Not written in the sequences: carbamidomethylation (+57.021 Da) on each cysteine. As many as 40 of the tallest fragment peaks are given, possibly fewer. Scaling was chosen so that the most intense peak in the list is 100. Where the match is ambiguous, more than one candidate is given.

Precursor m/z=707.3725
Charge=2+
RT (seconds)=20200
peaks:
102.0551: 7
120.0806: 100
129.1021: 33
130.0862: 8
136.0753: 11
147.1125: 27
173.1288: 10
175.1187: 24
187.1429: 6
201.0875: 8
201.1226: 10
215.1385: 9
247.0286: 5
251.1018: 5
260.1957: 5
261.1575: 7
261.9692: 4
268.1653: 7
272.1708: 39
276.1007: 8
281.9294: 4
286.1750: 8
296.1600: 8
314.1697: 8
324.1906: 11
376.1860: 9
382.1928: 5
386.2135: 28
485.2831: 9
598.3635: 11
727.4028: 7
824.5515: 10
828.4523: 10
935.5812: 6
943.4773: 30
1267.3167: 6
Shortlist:
  (-17.03)-QVLFDTELVNPR | 99%
Precursor error: +0.3 ppm
Share of listed intensity explained: 58%
Bond coverage: 9 of 11
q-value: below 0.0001
Fragment ions: {"102.0551": "imm(E)", "120.0806": "imm(F)", "175.1187": "y1", "261.1575": "internal LF", "272.1708": "y2", "324.1906": "b3", "376.1860": "internal LFD", "386.2135": "y3", "485.2831": "y4", "598.3635": "y5", "727.4028": "y6", "828.4523": "y7", "943.4773": "y8"}

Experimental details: The sample was obtained from Trichoplax sp. H2. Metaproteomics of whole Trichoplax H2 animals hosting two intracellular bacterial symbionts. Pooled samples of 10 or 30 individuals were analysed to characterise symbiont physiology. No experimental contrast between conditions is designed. Experimental condition: material: whole animals. Proteolysis: trypsin. Precursors were fragmented using HCD; instrument: Q Exactive.